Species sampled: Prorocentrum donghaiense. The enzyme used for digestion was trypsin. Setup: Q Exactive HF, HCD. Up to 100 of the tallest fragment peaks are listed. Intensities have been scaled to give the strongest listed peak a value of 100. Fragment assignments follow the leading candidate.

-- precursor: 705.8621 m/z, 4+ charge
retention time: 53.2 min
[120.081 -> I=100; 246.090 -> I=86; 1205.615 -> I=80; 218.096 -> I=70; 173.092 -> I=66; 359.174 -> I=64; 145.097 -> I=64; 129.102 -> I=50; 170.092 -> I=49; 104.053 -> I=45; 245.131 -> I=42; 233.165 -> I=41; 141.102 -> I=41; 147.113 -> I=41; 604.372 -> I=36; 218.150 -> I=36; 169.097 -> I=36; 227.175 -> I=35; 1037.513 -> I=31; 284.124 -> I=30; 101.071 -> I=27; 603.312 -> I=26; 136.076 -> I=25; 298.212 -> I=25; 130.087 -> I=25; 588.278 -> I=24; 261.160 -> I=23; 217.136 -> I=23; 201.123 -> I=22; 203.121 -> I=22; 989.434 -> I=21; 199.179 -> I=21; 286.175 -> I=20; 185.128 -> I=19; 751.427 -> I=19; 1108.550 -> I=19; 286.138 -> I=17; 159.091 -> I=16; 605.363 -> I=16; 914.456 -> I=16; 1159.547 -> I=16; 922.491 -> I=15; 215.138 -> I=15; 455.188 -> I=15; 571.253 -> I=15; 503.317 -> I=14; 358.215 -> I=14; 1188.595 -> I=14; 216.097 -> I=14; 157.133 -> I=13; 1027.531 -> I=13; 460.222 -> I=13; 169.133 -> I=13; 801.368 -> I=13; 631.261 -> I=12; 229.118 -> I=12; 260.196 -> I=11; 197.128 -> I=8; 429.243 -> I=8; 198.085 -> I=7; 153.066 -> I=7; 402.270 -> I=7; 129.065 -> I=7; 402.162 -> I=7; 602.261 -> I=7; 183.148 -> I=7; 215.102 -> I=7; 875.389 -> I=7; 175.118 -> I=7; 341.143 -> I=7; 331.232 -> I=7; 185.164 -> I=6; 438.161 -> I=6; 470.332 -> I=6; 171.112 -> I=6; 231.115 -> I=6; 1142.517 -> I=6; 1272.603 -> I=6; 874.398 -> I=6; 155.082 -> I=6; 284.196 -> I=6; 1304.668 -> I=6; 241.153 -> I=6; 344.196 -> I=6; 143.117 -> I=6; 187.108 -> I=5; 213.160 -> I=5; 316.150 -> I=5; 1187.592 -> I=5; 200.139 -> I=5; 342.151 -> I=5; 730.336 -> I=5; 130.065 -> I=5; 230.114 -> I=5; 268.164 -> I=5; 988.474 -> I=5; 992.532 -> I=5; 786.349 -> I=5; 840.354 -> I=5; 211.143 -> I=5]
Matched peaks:
y1+ 147.113
y2+ 218.150
y3+ 331.232
y4+ 402.270
y5+ 503.317
y6+ 604.372
y7+ 751.427
y9+ 922.491
y10+ 1037.513
y11+ 1108.550
y12+ 1205.615
y12++ 603.312
y13+ 1304.668
b2+ 246.090
b3+ 359.174
b4+ 460.222
b6+ 588.278
b9+ 874.398
b10+ 989.434
b12+ 1159.547
b13+ 1272.603
y1-H2O+ 129.102
y1-NH3+ 130.087
y2-H2O+ 200.139
y2-NH3+ 201.123
y12-H2O+ 1187.592
y12-NH3+ 1188.595
b3-NH3+ 342.151
b6-NH3+ 571.253
b8-NH3+ 786.349
b12-NH3+ 1142.517
a2+ 218.096
int GA 129.065
int PA-CO 141.102
int VA-CO 143.117
int TA-CO 145.097
int TA-H2O 155.082
int AL-CO 157.133
int PA 169.097
int VP-CO 169.133
int VA 171.112
int TA 173.092
int AL 185.128
int DV-CO 187.108
int VP 197.128
int SQ-H2O 198.085
int LI-CO 199.179
int MV-CO 203.121
int DV 215.102
int IT 215.138
int SQ 216.097
int MI-CO 217.136
int LI 227.175
int TGA 230.114
int MV 231.115
int MI 245.131
int VPA 268.164
int PAD 284.124
int VAL 284.196
int ADV 286.138
int TAI 286.175
int ALI 298.212
int PADG 341.143
int LIM 358.215
int SQAD 402.162
int PADGN 455.188
immonium Q 101.071
immonium M 104.053
immonium F 120.081
Sequence: NMITGASQADVALIMVPADGNFTTAIAK
Confidence in the match: almost certain
Molecular formula: C122H202N32O40S2; Bond coverage: 20 of 27; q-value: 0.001; Neutral mass: 2819.419 Da